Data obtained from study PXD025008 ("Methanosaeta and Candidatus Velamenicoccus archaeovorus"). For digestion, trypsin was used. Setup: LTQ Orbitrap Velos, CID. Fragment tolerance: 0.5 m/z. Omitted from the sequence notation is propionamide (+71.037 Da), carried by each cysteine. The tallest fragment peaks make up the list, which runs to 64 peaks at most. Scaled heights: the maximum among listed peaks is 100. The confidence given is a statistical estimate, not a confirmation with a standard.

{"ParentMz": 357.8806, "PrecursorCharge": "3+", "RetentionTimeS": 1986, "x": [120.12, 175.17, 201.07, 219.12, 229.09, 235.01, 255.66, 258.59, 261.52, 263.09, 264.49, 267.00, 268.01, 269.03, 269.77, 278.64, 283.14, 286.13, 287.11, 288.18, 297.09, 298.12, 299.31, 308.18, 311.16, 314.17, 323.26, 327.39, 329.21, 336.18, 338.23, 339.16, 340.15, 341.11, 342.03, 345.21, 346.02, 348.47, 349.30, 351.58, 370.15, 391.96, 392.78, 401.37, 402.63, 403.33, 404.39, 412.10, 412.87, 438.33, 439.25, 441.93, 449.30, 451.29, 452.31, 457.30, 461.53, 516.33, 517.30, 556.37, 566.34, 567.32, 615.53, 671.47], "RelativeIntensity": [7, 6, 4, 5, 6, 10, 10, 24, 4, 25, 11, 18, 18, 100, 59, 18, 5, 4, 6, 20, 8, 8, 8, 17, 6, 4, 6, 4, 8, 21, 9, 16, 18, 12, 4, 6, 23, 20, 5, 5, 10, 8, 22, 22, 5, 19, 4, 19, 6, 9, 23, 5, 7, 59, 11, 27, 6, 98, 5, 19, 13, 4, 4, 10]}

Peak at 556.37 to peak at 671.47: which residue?
Difference 115.10, in line with aspartate (D) (residue mass 115.03).

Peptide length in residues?
A total of 10 residues.

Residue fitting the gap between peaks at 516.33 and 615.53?
Observed difference: 99.20. Matching residue: valine (V). Residue mass: 99.07.

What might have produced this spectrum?
1. RGGVSVDLLR (99%)

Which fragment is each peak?
m/z 175.17: y1
m/z 269.77: b6-H2O++
m/z 278.64: b6++
m/z 288.18: y2
m/z 308.18: y5++
m/z 336.18: b7++
m/z 401.37: y3
m/z 439.25: b5-H2O
m/z 457.30: b5
m/z 516.33: y4
m/z 517.30: y4 13C
m/z 556.37: b6
m/z 615.53: y5
m/z 671.47: b7

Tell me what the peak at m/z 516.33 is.
The peak at m/z 516.33 is y4: the last 4 residues (DLLR), charge 1+.

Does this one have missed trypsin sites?
1 found, after R1.

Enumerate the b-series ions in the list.
b5, b6 and b7.

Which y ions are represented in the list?
y1, y2, y3, y4 and y5.